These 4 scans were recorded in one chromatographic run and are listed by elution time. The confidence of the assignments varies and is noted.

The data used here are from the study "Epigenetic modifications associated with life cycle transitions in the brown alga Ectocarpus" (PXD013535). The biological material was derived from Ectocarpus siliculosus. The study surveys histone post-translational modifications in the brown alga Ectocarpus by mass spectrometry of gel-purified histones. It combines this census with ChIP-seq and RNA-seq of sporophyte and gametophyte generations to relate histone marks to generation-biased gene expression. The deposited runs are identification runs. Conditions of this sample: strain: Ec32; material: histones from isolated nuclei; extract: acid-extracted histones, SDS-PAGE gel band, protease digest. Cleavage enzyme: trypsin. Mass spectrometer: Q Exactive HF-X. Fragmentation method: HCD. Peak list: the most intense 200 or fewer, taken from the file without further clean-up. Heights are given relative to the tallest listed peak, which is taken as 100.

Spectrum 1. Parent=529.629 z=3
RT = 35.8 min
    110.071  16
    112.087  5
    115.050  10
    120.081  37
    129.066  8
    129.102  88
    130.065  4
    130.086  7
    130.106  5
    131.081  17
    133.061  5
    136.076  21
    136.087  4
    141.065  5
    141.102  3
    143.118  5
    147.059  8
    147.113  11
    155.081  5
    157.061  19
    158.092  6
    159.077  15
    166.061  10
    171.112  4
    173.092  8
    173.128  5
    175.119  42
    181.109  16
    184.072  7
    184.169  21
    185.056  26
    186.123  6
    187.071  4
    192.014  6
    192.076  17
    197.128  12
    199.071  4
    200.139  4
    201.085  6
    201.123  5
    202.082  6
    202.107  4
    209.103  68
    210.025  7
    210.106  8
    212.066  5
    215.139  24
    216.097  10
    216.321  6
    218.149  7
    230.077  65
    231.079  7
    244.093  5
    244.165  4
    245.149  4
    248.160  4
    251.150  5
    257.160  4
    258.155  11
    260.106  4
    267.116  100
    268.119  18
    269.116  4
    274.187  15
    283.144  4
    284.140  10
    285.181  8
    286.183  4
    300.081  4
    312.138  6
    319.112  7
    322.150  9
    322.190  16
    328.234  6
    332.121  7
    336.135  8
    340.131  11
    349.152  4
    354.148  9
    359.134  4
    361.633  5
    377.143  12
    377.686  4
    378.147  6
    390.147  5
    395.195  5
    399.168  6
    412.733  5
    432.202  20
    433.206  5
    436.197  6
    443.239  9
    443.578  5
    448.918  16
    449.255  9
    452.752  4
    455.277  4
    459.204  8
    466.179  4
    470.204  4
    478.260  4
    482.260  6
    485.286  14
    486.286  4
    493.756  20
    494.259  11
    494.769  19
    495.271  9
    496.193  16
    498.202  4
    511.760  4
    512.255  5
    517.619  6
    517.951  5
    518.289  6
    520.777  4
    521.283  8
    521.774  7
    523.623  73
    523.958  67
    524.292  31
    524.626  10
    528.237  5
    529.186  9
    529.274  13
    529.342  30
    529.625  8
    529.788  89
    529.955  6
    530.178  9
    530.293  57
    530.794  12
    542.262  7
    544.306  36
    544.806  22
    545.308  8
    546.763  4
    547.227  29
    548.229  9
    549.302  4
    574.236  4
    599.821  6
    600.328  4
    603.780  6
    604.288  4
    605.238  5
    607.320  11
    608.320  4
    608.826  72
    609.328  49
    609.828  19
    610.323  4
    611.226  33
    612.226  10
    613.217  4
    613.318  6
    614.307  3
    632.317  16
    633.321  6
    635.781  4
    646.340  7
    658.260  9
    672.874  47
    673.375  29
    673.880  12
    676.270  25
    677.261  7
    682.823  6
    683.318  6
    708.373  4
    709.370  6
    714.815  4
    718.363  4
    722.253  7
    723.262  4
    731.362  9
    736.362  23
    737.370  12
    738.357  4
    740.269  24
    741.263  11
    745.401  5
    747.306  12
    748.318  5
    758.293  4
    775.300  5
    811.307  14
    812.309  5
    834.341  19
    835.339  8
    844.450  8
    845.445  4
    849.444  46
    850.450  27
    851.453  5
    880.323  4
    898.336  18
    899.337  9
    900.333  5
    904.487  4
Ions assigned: {"523.623": "precursor-18^3", "608.826": "y10^2", "523.958": "precursor-18^3+i", "609.328": "y10^2+i", "672.874": "y11^2", "175.119": "y1", "544.306": "y9^2", "524.292": "precursor-18^3+2i", "673.375": "y11^2+i", "215.139": "a2", "544.806": "y9^2+i", "494.769": "y8^2", "609.828": "y10^2+2i", "448.918": "y11^3", "632.317": "y5", "673.880": "y11^2+2i", "524.626": "precursor-18^3+3i", "495.271": "y8^2+i", "449.255": "y11^3+i", "529.625": "precursor^3", "545.308": "y9^2+2i", "158.092": "y1-17", "482.260": "b4-18", "529.955": "precursor^3+i", "436.197": "y3", "633.321": "y5+i", "599.821": "y10-18^2", "412.733": "b7-18^2", "745.401": "y6", "112.087": "imm. R-17", "600.328": "y10-18^2+i", "614.307": "y5-18"}
Hits: {"ELKEVSRLPVSC[Propionamide]R": 0.75}

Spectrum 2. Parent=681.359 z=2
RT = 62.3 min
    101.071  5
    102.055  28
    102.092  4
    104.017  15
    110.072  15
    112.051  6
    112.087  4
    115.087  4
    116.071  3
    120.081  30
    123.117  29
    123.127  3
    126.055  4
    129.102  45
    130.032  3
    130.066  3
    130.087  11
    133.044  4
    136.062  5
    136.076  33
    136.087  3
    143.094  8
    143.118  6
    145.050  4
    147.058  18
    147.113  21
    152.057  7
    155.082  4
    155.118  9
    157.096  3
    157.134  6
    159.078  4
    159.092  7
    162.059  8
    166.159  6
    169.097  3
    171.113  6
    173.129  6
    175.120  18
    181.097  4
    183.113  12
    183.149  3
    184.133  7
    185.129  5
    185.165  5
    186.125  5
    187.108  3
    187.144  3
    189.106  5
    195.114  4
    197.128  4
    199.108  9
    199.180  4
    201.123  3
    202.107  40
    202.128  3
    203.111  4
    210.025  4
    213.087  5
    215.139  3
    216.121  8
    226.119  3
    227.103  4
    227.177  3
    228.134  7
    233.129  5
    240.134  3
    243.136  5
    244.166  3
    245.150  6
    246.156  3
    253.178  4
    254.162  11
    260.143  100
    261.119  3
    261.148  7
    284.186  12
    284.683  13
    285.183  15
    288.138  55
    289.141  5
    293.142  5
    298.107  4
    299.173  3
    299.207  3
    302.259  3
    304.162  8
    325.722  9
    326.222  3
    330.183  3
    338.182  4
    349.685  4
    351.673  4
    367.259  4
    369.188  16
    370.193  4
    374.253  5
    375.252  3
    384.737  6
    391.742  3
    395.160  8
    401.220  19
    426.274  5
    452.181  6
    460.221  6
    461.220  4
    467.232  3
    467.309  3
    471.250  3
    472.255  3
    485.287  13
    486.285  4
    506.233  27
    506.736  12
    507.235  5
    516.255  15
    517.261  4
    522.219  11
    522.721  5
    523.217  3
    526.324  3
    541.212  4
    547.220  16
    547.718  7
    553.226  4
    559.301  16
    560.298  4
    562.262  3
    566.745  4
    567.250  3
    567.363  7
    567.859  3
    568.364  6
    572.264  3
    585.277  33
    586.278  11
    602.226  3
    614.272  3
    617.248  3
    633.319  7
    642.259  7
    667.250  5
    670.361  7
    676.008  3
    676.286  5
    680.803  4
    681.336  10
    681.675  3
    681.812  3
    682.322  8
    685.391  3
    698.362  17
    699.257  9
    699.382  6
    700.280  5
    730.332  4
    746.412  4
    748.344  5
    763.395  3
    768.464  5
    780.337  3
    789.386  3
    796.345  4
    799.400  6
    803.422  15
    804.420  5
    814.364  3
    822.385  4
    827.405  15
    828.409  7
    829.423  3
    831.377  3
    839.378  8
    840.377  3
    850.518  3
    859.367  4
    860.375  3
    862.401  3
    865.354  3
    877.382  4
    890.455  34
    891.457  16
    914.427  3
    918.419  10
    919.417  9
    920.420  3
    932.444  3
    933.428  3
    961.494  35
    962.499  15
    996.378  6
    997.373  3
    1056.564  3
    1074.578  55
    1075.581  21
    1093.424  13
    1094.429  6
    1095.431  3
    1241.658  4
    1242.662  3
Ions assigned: {"260.143": "a2", "1074.578": "y10", "288.138": "b2", "961.494": "y9", "890.455": "y8", "102.055": "imm. E", "1075.581": "y10+i", "401.220": "b3", "147.058": "a1", "175.120": "y1", "891.457": "y8+i", "803.422": "y7", "962.499": "y9+i", "304.162": "y2", "261.148": "a2+i", "633.319": "y5", "804.420": "y7+i", "289.141": "b2+i", "746.412": "y6", "112.087": "imm. R-17", "1056.564": "y10-18"}
Hits: {"C[Propionamide]ILASGLSLEER": 0.70}

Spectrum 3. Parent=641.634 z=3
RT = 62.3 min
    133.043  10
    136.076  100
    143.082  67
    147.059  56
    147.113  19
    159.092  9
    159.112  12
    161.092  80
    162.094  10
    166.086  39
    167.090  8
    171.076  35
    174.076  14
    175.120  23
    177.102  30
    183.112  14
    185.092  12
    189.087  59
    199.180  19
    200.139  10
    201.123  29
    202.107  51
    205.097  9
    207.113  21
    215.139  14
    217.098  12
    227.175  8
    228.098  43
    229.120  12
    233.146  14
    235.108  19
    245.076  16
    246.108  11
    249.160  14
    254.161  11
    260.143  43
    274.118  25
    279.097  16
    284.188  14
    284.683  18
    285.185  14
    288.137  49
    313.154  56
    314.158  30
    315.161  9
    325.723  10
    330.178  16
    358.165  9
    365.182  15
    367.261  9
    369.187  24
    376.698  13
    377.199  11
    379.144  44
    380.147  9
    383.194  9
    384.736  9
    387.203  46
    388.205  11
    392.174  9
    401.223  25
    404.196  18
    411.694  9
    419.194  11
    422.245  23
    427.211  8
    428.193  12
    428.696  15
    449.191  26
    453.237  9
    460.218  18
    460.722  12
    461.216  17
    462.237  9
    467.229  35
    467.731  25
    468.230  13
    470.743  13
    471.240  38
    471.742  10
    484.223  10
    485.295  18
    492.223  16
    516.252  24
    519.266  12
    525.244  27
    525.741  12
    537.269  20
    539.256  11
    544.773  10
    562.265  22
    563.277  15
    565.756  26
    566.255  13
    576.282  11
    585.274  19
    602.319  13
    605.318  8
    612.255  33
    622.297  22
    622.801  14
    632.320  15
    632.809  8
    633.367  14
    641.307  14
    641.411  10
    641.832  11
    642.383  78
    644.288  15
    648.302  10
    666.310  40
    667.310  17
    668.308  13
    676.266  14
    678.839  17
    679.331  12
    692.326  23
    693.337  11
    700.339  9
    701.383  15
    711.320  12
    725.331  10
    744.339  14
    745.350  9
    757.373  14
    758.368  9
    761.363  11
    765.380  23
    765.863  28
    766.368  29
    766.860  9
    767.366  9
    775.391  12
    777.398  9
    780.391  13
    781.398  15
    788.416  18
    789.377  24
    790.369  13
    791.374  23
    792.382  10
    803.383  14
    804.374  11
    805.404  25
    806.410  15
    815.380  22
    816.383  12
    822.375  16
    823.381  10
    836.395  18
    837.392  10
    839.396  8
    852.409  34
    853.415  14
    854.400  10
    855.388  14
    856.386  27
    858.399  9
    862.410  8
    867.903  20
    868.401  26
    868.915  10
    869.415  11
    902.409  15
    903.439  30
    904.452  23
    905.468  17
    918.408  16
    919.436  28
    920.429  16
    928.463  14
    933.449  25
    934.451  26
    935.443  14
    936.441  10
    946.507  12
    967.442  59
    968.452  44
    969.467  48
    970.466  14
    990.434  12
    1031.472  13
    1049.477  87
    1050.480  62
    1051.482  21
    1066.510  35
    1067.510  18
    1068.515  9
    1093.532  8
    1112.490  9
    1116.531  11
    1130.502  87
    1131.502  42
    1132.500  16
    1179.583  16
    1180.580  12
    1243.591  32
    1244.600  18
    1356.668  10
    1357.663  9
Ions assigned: {"136.076": "imm. Y", "1130.502": "y9", "161.092": "a2", "189.087": "b2", "967.442": "y8", "379.144": "GFC[Propionamide] internal", "968.452": "y8+i", "228.098": "b3-18", "1131.502": "y9+i", "666.310": "y5", "171.076": "b2-18", "1066.510": "y9-64", "852.409": "y7", "1243.591": "y10", "903.439": "y8-64", "766.368": "y12^2+i", "765.863": "y12^2", "868.401": "y14^2+i", "565.756": "y9^2", "401.223": "C[Propionamide]LI internal", "422.245": "y3", "765.380": "y6", "622.297": "y10^2", "867.903": "y14^2", "537.269": "y4", "147.113": "y1", "1244.600": "y10+i", "1067.510": "y9-64+i", "788.416": "y7-64", "678.839": "y11^2", "667.310": "y5+i", "1179.583": "y10-64", "1132.500": "y9+2i", "701.383": "y6-64", "622.801": "y10^2+i", "853.415": "y7+i", "566.255": "y9^2+i", "668.308": "y5+2i", "1180.580": "y10-64+i", "246.108": "b3", "648.302": "y5-18", "484.223": "y8^2", "162.094": "a2+i", "1356.668": "y11", "380.147": "GFC[Propionamide] internal+i", "1112.490": "y9-18", "1068.515": "y9-64+2i", "1357.663": "y11+i", "383.194": "y6^2", "839.396": "y13^2"}
Hits: {"STGFC[Propionamide]LIYDSVEDM[Oxidation]KK": 0.90}
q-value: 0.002

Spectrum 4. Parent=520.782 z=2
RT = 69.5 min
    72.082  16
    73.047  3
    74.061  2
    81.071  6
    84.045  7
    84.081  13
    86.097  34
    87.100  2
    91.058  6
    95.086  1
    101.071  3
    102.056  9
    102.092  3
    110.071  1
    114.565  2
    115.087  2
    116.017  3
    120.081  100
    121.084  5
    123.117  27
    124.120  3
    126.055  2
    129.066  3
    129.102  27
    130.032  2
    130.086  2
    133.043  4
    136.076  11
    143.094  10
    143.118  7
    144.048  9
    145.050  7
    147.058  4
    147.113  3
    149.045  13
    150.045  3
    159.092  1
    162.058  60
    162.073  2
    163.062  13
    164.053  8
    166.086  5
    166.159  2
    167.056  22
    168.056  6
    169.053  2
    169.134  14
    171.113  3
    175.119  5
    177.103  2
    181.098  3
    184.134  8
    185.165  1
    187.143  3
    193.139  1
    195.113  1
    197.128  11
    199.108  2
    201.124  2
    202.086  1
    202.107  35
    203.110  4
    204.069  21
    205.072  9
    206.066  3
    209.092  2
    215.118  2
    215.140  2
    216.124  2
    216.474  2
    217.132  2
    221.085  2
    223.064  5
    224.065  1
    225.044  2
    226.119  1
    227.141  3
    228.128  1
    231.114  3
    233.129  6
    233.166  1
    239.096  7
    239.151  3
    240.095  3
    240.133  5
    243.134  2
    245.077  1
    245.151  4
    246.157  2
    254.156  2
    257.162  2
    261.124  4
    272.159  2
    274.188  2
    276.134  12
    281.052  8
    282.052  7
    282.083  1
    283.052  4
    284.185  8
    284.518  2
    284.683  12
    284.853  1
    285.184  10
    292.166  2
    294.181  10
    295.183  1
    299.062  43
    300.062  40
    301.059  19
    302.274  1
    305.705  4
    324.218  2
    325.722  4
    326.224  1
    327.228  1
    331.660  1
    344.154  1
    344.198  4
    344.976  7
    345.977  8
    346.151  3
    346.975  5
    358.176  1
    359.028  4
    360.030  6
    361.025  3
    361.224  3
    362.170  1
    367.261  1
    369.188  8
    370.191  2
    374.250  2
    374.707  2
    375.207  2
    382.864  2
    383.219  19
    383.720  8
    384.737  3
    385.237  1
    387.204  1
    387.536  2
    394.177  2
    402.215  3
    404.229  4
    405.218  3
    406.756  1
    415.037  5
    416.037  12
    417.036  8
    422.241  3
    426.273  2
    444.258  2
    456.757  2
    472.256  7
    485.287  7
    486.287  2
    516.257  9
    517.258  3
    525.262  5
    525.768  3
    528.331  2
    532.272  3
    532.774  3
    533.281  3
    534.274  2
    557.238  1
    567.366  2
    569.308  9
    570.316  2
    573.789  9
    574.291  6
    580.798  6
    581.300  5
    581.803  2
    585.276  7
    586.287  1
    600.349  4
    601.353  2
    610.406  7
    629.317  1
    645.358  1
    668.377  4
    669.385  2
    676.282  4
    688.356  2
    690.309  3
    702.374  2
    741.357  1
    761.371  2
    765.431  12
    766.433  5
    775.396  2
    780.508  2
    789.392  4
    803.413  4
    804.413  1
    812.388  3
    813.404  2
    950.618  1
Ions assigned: {"120.081": "imm. F", "383.219": "y6^2", "72.082": "imm. V", "84.081": "imm. K-17", "765.431": "y6", "276.134": "b3", "294.181": "y2", "569.308": "y4", "383.720": "y6^2+i", "84.045": "imm. Q-17", "472.256": "b5", "166.086": "y1", "121.084": "imm. F+i", "766.433": "y6+i", "600.349": "PVFQK internal", "404.229": "y3-18", "344.198": "FPV internal", "668.377": "y5", "129.066": "b2", "101.071": "a2", "422.241": "y3", "374.707": "y6-17^2", "444.258": "a5", "456.757": "y7^2", "570.316": "y4+i", "375.207": "y6-17^2+i", "669.385": "y5+i", "601.353": "PVFQK internal+i", "295.183": "y2+i"}
Hits: {"AGFPVFQKF": 0.95}
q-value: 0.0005